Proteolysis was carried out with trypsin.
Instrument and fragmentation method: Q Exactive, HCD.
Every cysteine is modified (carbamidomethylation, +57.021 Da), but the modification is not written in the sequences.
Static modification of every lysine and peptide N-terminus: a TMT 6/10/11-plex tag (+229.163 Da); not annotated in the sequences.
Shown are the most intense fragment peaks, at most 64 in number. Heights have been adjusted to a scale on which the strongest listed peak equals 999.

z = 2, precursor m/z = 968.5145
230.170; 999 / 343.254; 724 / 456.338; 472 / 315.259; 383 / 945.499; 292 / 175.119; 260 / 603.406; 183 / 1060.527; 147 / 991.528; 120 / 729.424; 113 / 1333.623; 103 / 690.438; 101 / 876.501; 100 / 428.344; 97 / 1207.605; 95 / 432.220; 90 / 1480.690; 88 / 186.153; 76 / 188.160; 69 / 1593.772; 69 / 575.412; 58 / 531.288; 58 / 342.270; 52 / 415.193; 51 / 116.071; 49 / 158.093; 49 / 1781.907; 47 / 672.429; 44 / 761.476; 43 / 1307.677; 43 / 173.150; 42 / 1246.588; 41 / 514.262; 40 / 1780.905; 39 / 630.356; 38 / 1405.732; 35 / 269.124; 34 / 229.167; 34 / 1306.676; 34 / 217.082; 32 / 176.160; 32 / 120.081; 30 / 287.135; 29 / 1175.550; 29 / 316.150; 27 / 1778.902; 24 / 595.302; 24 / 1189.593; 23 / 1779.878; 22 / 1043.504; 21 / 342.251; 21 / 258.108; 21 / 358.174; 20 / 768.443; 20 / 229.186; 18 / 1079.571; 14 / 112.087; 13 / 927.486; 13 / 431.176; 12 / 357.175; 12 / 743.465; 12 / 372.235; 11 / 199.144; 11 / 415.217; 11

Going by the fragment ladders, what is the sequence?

The precursor at m/z 968.5145, charge 2+, has a neutral mass of 1935.014 Da.

y series, C-terminal residue first, counted from water plus a proton (19.018):
y1 175.119: +156.101 = R
y(n) 432.220: +257.101 = maybe A + W, or C(+57.02) + P, or E + Q; order not shown
y(n) 531.288: +99.068 = V
y(n) 630.356: +99.068 = V
y(n) 729.424: +99.068 = V
y(n) 945.499: +216.075 = maybe D + T, or E + S; order not shown
y(n) 1060.527: +115.028 = D
y(n) 1175.550: +115.023 = D
y(n) 1246.588: +71.038 = A
y(n) 1333.623: +87.035 = S
y(n) 1480.690: +147.067 = F
y(n) 1593.772: +113.082 = L/I
MH+ minus the last y ion: 342.25 = L/I with the terminal +229.16

b-ion series, N-terminus onward, starting at 1.007 (a proton):
b1 343.254: +342.247 = L/I with the terminal +229.16
b2 456.338: +113.084 = L/I
b3 603.406: +147.068 = F
b4 690.438: +87.032 = S
b5 761.476: +71.038 = A
b6 876.501: +115.025 = D
b7 991.528: +115.027 = D
b9 1207.605: +216.077 = maybe D + T, or E + S; order not shown
b10 1306.676: +99.071 = V
b11 1405.732: +99.056 = V

The steps fix LLFSADD[216.077 Da]VVV[257.101 Da]R, where a mass stands for residues that they leave open. Leu and Ile weigh the same, so both are written L.

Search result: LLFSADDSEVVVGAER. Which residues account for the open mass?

SE accounts for the 216.077 gap (calc. 216.075).
GAE accounts for the 257.101 gap (calc. 257.101).
Peptide mass: 1935.015 Da (calculated).

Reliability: 0.99
Annotation: 112.087 [imm R-NH3]; 120.081 [imm F]; 158.093 [y1-NH3]; 175.119 [y1]; 199.144 [internal VV]; 217.082 [internal SE]; 230.170 [intact tag]; 258.108 [internal GAE]; 287.135 [y2-NH3]; 315.259 [a1]; 316.150 [internal SEV]; 343.254 [b1]; 357.175 [internal VGAE]; 358.174 [y3-NH3]; 415.193 [y4-NH3]; 415.217 [internal SEVV]; 428.344 [a2]; 431.176 [internal DSEV]; 432.220 [y4]; 456.338 [b2]; 514.262 [y5-NH3]; 531.288 [y5]; 575.412 [a3]; 603.406 [b3]; 630.356 [y6]; 672.429 [b4-H2O]; 690.438 [b4]; 729.424 [y7]; 743.465 [b5-H2O]; 761.476 [b5]; 876.501 [b6]; 927.486 [y9-H2O]; 945.499 [y9]; 991.528 [b7]; 1043.504 [y10-NH3]; 1060.527 [y10]; 1175.550 [y11]; 1189.593 [b9-H2O]; 1207.605 [b9]; 1246.588 [y12]; 1306.676 [b10]; 1307.677 [b10 isotope]; 1333.623 [y13]; 1405.732 [b11]; 1480.690 [y14]; 1593.772 [y15]